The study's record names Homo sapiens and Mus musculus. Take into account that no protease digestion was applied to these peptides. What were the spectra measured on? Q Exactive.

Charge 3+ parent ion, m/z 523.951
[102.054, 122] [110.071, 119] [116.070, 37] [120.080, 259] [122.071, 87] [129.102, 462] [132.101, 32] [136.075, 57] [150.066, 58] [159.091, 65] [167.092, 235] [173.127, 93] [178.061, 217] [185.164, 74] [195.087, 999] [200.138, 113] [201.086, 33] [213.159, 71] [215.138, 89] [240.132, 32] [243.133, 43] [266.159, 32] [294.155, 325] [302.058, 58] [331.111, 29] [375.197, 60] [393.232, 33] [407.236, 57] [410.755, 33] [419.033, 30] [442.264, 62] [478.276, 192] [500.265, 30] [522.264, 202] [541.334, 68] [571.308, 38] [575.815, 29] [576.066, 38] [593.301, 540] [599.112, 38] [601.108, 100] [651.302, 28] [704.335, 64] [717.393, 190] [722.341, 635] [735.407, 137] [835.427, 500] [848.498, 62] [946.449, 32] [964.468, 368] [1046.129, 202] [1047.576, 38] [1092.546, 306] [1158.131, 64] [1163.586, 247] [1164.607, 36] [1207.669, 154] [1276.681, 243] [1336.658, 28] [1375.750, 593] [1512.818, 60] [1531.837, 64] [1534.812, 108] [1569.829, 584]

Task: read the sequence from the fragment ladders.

Precursor: m/z 523.951; charge: 3+; neutral mass: 1568.831 Da.

Beginning at water plus a proton (19.018), read the y ions from the C-terminus:
y? 375.197: +356.179 = a gap of unknown composition
y? 522.264: +147.067 = F
y? 593.301: +71.037 = A
y? 722.341: +129.040 = E
y? 835.427: +113.086 = L/I
y? 964.468: +129.041 = E
y? 1276.681: +312.213 = perhaps R + R
y? 1375.750: +99.069 = V
y? 1512.818: +137.068 = H
Final y -> MH+: 57.02 = G

The b series is read from the N-terminus and starts from a proton (1.007):
b2 195.087: +194.080 = possibly G + H (order not shown)
b3 294.155: +99.068 = V
b4 407.236: +113.081 = L/I
b5 478.276: +71.040 = A
b7 735.407: +257.131 = possibly A + W, or E + K, or R + T (order not shown)
b8 848.498: +113.091 = L/I

Given the precursor mass, the b ion at 478.276 and the y ion at 964.468 break bonds that are 128.10 apart: K

Together the steps give GHVLAKELEAF{356.179}, with each open stretch written as its mass. I and L are not distinguished.

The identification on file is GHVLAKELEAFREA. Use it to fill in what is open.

- REA: calculated 356.181, observed 356.179
Calculated mass 1568.831 Da; observed 1568.831 Da.

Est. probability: 99%
Peak identities:
* 102.054 = imm(E)
* 110.071 = imm(H)
* 120.080 = imm(F)
* 167.092 = a2+
* 185.164 = internal VL-CO
* 195.087 = b2+
* 200.138 = internal AK
* 201.086 = y2-H2O+
* 213.159 = internal VL
* 215.138 = internal EL-CO
* 243.133 = internal EL
* 266.159 = a3+
* 294.155 = b3+
* 375.197 = y3+
* 407.236 = b4+
* 442.264 = internal LAKE
* 478.276 = b5+
* 500.265 = internal KELE
* 522.264 = y4+
* 593.301 = y5+
* 704.335 = y6-H2O+
* 717.393 = b7-H2O+
* 722.341 = y6+
* 735.407 = b7+
* 835.427 = y7+
* 848.498 = b8+
* 946.449 = y8-H2O+
* 964.468 = y8+
* 1276.681 = y11+
* 1375.750 = y12+
* 1512.818 = y13+
* 1569.829 = precursor+